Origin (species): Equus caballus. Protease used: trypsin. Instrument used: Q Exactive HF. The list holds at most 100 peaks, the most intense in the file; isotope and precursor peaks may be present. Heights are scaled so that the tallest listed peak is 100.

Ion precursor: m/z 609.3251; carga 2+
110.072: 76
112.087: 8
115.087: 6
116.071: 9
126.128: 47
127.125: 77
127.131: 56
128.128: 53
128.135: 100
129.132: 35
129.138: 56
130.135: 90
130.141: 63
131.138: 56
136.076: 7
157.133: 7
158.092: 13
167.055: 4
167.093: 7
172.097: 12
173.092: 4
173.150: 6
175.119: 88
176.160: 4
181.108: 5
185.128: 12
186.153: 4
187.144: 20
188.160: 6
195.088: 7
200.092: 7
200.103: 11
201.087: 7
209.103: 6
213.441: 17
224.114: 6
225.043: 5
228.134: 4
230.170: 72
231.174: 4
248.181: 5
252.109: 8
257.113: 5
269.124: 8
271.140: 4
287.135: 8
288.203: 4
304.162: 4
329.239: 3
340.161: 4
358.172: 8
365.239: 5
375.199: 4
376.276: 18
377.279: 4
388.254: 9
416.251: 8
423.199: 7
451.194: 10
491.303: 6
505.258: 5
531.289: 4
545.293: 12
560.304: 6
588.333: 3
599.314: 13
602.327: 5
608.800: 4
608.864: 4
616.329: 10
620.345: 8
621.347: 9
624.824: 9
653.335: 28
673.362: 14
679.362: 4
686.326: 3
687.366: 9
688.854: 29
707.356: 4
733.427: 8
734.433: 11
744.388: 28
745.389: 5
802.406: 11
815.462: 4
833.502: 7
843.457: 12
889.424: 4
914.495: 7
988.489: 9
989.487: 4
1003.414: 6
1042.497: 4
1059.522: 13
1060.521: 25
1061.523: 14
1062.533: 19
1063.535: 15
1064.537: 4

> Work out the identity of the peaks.
y1 +R 175.119 | y2 +E 304.162 | y3 +A 375.199 | y5 +GV 531.289 | y6 +A 602.327 | y7 +A 673.362 | y8 +E 802.406 | b1 +[TMT6plex]-W 416.251 | b2 +E 545.293 | b3 +A 616.329 | b4 +A 687.366 | b5 +G 744.388 | b6 +V 843.457 | b7 +A 914.495 | y1-NH3 158.092 | y2-NH3 287.135 | y3-NH3 358.172 | a1 388.254 | a3 588.333 | a6 815.462 | int(AAG) 200.103 | int(AGV) 228.134 | immonium R-NH3 112.087 | tag ion 230.170 | reporter 126.128 | reporter 127.125 | reporter 127.131 | reporter 128.128 | reporter 128.135 | reporter 129.132 | reporter 129.138 | reporter 130.135 | reporter 130.141 | reporter 131.138 | tag ion isotope 231.174 | b5 isotope 745.389

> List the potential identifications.
1. [TMT6plex]-WEAAGVAER | firm

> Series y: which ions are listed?
y1, y2, y3, y5, y6, y7 and y8.

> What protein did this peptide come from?
MHC class I heavy chain (MHCB3, Q30484), residues 171 to 179; it is shared, with other genes numbering 2.

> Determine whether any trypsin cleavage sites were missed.
None were missed.